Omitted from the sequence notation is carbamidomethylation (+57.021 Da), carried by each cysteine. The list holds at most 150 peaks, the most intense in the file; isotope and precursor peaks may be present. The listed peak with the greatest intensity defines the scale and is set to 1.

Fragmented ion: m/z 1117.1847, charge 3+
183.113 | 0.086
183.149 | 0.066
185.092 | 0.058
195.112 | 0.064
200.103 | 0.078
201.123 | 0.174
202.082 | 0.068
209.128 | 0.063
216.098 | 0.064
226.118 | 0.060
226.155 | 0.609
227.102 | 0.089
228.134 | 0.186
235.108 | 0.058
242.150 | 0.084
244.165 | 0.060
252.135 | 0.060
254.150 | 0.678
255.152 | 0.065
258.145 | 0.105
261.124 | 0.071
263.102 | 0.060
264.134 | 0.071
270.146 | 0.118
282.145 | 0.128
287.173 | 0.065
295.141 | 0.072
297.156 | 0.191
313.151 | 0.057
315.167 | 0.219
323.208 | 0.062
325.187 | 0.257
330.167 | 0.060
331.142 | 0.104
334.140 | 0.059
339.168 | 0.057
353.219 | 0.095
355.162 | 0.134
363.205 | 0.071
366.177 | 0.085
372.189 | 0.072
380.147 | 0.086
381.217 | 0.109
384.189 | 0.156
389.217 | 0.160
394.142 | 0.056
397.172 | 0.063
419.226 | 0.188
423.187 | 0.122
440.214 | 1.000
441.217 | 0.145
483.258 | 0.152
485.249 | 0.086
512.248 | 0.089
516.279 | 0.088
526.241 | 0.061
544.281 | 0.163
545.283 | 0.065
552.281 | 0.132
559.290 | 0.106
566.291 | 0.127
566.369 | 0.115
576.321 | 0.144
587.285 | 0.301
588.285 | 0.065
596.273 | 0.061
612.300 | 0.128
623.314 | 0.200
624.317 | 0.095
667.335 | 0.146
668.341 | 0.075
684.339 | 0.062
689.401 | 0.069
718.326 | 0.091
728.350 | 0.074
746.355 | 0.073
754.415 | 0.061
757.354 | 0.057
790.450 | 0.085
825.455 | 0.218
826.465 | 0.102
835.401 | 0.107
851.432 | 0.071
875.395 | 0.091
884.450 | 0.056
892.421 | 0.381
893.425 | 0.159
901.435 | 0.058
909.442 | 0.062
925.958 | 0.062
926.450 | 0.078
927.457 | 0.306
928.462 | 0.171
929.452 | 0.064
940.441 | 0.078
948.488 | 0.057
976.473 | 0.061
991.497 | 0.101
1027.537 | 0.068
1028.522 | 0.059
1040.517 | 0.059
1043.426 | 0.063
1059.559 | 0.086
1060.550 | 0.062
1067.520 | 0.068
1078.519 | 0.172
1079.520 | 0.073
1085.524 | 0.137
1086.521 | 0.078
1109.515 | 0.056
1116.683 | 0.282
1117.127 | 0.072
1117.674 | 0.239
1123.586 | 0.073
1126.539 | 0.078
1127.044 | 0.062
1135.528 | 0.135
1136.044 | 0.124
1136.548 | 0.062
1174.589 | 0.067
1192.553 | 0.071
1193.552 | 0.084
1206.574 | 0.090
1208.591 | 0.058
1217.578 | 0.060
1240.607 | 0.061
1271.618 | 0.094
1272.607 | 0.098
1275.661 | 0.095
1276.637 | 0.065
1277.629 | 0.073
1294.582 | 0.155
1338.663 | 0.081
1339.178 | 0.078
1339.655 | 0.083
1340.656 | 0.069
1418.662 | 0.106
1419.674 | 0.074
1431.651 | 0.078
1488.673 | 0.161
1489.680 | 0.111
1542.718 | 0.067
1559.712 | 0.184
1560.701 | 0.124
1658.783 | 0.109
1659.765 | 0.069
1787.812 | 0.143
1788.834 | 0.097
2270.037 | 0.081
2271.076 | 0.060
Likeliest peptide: [+26.0157]-NLADFMAQYPATNVEVAGHTDSVGPDAYNQK
Probability correct: 90%
Mods: an acetaldehyde adduct on the N-terminus | Precursor error: -1.0 ppm | Share of listed intensity explained: 50% | Bond coverage: 20 of 30 | Measured neutral mass: 3348.532 Da | Residues whose order the peaks leave open: N1-L2, A7-Y9, P10-V14, P25-D26, N29-K31
Annotation: b4 (440.214), b2 (254.150), a2 (226.155), y8 (892.421), b5 (587.285), b3 (325.187), TNV internal (315.167), y5 (623.314), TNV-18 internal (297.156), VAG internal (228.134), y15 (1559.712), y10 (1078.519), y14 (1488.673), y3 (389.217), y8+i (893.425), PATN internal (384.189), y12 (1294.582), PATNV internal (483.258), b4+i (441.217), y17 (1787.812), y22(2+) (1135.528), y4 (552.281), PATNVE internal (612.300), b4-17 (423.187), PAT internal (270.146), y14+i (1489.680), y16 (1658.783), y7 (835.401), a5 (559.290), y2-17 (258.145), MAQ internal (331.142), y9 (991.497), y24-17(2+) (1272.607), y5+i (624.317), y8-17 (875.395), b6 (718.326), y11 (1193.552), y22 (2270.037), y13 (1431.651), AQ internal (200.103), y22-18(2+) (1126.539), y10+i (1079.520), y3-17 (372.189), YP internal (261.124), b2+i (255.152), b5+i (588.285), y3(2+) (195.112), TN internal (216.098), y22-18(2+)+i (1127.044), PAT-18 internal (252.135), DF internal (263.102), ADF internal (334.140), AY internal (235.108), DFM internal (394.142)

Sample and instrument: The proteins had been digested by trypsin. The fragmentation method was HCD, and the measurements were made on Q Exactive.